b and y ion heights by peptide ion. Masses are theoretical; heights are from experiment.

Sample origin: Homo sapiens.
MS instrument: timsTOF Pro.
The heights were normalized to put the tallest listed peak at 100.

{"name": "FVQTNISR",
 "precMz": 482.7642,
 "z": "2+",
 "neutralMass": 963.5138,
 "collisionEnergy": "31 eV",
 "mz": [790.409, 718.384, 703.377, 590.326, 489.278, 476.250, 375.203, 262.151],
 "intensity": [20, 16, 45, 24, 28, 100, 27, 24],
 "assignment": ["b7", "y6", "b6", "y5", "y4", "b4", "b3", "y2"]}

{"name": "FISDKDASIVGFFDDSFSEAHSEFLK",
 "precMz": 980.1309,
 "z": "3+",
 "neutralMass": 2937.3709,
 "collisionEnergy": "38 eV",
 "mz": [1658.733, 1657.774, 1511.665, 1396.640, 1396.638, 1396.158, 1340.098, 1339.616, 1296.100, 1281.611, 1280.652, 1266.564, 1238.587, 1202.042, 1194.579, 1174.540, 1158.526, 1133.584, 1117.026, 1089.997, 1081.507, 1076.562, 1047.510, 1037.991, 989.957, 981.449, 977.494, 960.479, 946.441, 931.915, 903.404, 872.907, 864.410, 831.436, 829.870, 829.391, 777.378, 771.877, 760.399, 756.336, 714.364, 706.341, 698.823, 641.309, 640.830, 623.340, 597.793, 591.314, 567.295, 538.785, 536.308, 524.259, 489.251, 480.743, 463.219, 416.222, 407.265, 380.703, 348.192, 261.160, 260.197],
 "intensity": [26, 5, 23, 25, 63, 19, 27, 58, 20, 5, 33, 21, 21, 20, 39, 18, 50, 37, 26, 72, 10, 29, 49, 30, 12, 27, 71, 34, 11, 65, 20, 37, 91, 84, 25, 53, 37, 22, 72, 23, 28, 35, 38, 68, 48, 100, 44, 51, 48, 35, 30, 29, 44, 25, 25, 35, 55, 33, 39, 5, 30],
 "assignment": ["y14", "b15", "y13", "b25 2+", "y12", "y25 2+", "b24 2+", "y24 2+", "y23 2+", "y11", "b12", "b23 2+", "y22 2+", "b22 2+", "y10", "y21 2+", "b21 2+", "b11", "y20 2+", "b20 2+", "y19 2+", "b10", "y9", "y18 2+", "b18 2+", "y17 2+", "b9", "y8", "b17 2+", "y16 2+", "y15 2+", "b16 2+", "b8", "y7", "y14 2+", "b15 2+", "b7", "b14 2+", "y6", "y13 2+", "b13 2+", "b6", "y12 2+", "y11 2+", "b12 2+", "y5", "y10 2+", "b5", "b11 2+", "b10 2+", "y4", "y9 2+", "b9 2+", "y8 2+", "b4", "y7 2+", "y3", "y6 2+", "b3", "b2", "y2"]}

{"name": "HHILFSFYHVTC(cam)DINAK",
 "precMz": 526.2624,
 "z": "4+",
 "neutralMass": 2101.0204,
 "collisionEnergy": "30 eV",
 "mz": [1057.510, 920.451, 829.383, 821.382, 801.375, 735.394, 727.840, 720.334, 684.324, 648.362, 610.790, 529.258, 501.293, 445.277, 388.209, 332.193, 275.125, 218.150],
 "intensity": [71, 66, 12, 57, 44, 45, 80, 65, 31, 63, 62, 91, 51, 99, 100, 55, 67, 60],
 "assignment": ["y9", "y8", "b13 2+", "y7", "y13 2+", "b6", "y12 2+", "y6", "y11 2+", "b5", "y10 2+", "y9 2+", "b4", "y4", "b3", "y3", "b2", "y2"]}

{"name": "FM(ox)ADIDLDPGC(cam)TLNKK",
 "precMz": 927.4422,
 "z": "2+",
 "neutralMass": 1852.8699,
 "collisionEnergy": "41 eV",
 "mz": [1559.773, 1373.709, 1260.625, 1032.514, 937.397, 917.487, 709.286, 603.382, 594.259, 502.335, 481.175, 389.251, 366.148, 295.111],
 "intensity": [40, 9, 26, 22, 18, 52, 22, 34, 49, 100, 69, 56, 66, 53],
 "assignment": ["y14", "y12", "y11", "y9", "b8", "y8", "b6", "y5", "b5", "y4", "b4", "y3", "b3", "b2"]}

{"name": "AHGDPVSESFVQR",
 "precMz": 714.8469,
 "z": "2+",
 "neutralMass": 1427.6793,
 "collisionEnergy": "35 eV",
 "mz": [1220.591, 1163.569, 1048.542, 951.489, 852.421, 793.348, 765.389, 636.346, 577.273, 381.152],
 "intensity": [60, 70, 60, 66, 76, 15, 19, 67, 64, 100],
 "assignment": ["y11", "y10", "y9", "y8", "y7", "b8", "y6", "y5", "b6", "b4"]}

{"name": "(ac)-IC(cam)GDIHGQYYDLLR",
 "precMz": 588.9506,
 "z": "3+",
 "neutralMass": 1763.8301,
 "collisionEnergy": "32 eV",
 "mz": [1364.558, 1164.580, 1027.521, 970.499, 842.441, 805.375, 725.360, 696.849, 679.377, 639.336, 601.265, 582.793, 516.314, 488.181, 485.753, 462.206, 401.287, 373.154, 316.133, 288.203],
 "intensity": [30, 42, 59, 29, 50, 66, 94, 67, 54, 28, 21, 73, 88, 46, 95, 69, 100, 88, 35, 64],
 "assignment": ["b11", "y9", "y8", "y7", "y6", "y13 2+", "y12 2+", "y11 2+", "y5", "y10 2+", "b5", "y9 2+", "y4", "b4", "y7 2+", "b8 2+", "y3", "b3", "b2", "y2"]}

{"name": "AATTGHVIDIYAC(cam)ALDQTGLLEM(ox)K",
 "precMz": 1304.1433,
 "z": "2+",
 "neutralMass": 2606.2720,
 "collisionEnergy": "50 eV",
 "mz": [979.521, 935.487, 866.437, 807.428, 751.410, 638.326, 539.257, 423.191, 294.148],
 "intensity": [42, 43, 26, 71, 100, 42, 62, 38, 13],
 "assignment": ["b10", "y8", "b9", "y7", "b8", "b7", "b6", "y3", "y2"]}

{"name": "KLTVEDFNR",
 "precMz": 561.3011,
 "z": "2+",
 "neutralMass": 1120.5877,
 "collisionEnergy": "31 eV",
 "mz": [993.500, 880.416, 779.368, 686.372, 680.300, 571.345, 551.257, 436.230, 242.186],
 "intensity": [87, 49, 69, 67, 36, 31, 23, 100, 52],
 "assignment": ["y8", "y7", "y6", "b6", "y5", "b5", "y4", "y3", "b2"]}

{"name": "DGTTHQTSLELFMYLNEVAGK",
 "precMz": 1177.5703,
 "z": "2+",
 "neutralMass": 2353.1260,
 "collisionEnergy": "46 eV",
 "mz": [1624.731, 1330.627, 1284.666, 1183.559, 1171.582, 1070.475, 1024.513, 941.432, 893.473, 741.316, 730.409, 640.269, 617.325, 512.210, 503.282],
 "intensity": [23, 24, 8, 40, 29, 19, 9, 17, 34, 84, 55, 29, 36, 100, 92],
 "assignment": ["b14", "b12", "y11", "b11", "y10", "b10", "y9", "b9", "y8", "b7", "y7", "b6", "y6", "b5", "y5"]}

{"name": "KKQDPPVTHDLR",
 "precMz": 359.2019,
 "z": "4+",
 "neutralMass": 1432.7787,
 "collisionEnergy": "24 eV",
 "mz": [837.458, 740.405, 694.388, 641.337, 540.289, 500.283, 467.759, 419.233, 403.230, 385.256, 321.172, 299.171, 288.203, 257.197],
 "intensity": [60, 52, 23, 100, 32, 12, 41, 30, 58, 12, 29, 36, 74, 24],
 "assignment": ["y7", "y6", "b6", "y5", "y4", "b4", "y8 2+", "y7 2+", "y3", "b3", "y5 2+", "b5 2+", "y2", "b2"]}